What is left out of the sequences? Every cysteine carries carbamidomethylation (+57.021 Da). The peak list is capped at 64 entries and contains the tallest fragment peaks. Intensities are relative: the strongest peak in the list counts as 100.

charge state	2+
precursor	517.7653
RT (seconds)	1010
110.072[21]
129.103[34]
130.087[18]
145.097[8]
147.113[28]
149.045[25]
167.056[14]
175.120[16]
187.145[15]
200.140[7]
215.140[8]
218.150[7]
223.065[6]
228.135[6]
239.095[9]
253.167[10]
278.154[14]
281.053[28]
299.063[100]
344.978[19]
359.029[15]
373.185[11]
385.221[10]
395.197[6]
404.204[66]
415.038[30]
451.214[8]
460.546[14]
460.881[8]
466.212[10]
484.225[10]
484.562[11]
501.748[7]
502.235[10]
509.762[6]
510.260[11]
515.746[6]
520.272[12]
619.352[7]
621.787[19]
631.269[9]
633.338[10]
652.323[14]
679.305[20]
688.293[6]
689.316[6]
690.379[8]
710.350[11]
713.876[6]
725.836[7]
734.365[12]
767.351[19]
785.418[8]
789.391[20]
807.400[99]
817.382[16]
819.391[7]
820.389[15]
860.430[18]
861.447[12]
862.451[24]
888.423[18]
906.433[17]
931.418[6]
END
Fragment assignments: 129.103 = y1-H2O, 130.087 = y1-NH3, 147.113 = y1, 200.140 = a3, 218.150 = y2, 228.135 = b3, 395.197 = y8-H2O^2, 404.204 = y8^2, 710.350 = y7, 789.391 = y8-H2O, 807.400 = y8, 817.382 = b9, 860.430 = a10, 888.423 = b10
Matches: {"GGIPNVEGAAK with a sodium ion in place of a proton (+21.982 Da); the site is not settled": "probable"}
From protein: Guanine nucleotide-binding protein-like 3 (GNL3, Q9BVP2); Location: 378-388

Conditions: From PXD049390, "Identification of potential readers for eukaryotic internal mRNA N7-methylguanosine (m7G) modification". Source species: Homo sapiens. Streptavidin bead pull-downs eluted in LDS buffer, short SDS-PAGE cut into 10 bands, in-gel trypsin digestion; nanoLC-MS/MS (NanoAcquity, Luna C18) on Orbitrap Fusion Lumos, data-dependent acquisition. The sample was digested using trypsin. MS/MS acquired on Orbitrap Fusion Lumos.